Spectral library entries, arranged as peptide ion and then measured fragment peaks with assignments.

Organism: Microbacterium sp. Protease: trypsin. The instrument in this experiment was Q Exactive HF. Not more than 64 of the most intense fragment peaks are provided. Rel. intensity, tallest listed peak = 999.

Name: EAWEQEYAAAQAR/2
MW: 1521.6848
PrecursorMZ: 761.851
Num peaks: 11
123.291 60
129.103 65
159.092 999 Imm-W
175.119 70 y1
507.562 75
516.288 135 y5
587.327 135 y6
750.390 303 y7
879.432 300 y8
1007.481 437 y9
1136.539 237 y10
Estimated probability: 99%

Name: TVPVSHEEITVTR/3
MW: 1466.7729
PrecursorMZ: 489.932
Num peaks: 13
110.072 196 Imm-H
129.102 60
169.133 82
173.129 999 a2
175.119 100 y1
201.123 96 b2
213.119 78
225.098 97 internal SH
302.486 53
476.282 194 y4
718.413 57 y6
847.449 64 y7
1071.536 86 y9
Estimated probability: 99%